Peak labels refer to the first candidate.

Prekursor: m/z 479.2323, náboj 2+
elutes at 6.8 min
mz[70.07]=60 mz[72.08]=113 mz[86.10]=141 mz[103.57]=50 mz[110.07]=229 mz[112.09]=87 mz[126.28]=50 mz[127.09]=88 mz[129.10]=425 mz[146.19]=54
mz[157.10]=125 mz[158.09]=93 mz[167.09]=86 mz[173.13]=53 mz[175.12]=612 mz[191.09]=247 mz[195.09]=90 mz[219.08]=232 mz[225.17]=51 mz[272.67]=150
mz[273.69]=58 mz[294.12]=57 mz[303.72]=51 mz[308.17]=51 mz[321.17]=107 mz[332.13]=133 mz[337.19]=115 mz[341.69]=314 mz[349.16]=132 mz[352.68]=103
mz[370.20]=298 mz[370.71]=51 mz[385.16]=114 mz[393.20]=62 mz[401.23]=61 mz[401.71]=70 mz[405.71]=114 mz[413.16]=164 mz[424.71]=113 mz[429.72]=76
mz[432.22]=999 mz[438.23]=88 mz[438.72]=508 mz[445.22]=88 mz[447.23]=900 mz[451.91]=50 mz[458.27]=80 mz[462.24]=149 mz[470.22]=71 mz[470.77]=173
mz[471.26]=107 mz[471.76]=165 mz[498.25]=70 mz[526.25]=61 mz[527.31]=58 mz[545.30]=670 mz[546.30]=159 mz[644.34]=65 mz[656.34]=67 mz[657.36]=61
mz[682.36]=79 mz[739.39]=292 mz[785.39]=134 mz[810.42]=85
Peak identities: 175.12 (y1 +R); 432.22 (y4 +GAE); 545.30 (y5 +L); 682.36 (y6 +H); 341.69 (y6^2); 739.39 (y7 +G); 370.20 (y7^2); 810.42 (y8 +A); 405.71 (y8^2); 219.08 (b2 +M(ox)A); 413.16 (b4 +GH); 526.25 (b5 +L); 158.09 (y1-17); 349.16 (b4-64); 191.09 (a2); 447.23 (precursor-64^2); 167.09 (internal GH-28); 195.09 (internal GH); 308.17 (internal GHL); 86.10 (L/I immonium); 110.07 (H immonium); 112.09 (R-17 immonium)
Putative peptide: M(ox)AGHLGAER
Estimated confidence: 99%
Modified residues: oxidation on M1; Formula: C38H64N14O13S; Calculated mass: 956.4498 Da; Neutral mass: 956.450 Da; Residues whose order the peaks leave open: G6-E8

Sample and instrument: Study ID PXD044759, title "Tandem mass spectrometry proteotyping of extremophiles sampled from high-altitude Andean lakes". The sample: organism: unclassified Chromatiaceae bacterium; strain: isolate SS13; material: cells. Digestion enzyme: trypsin. Spectrometer: Q Exactive HF.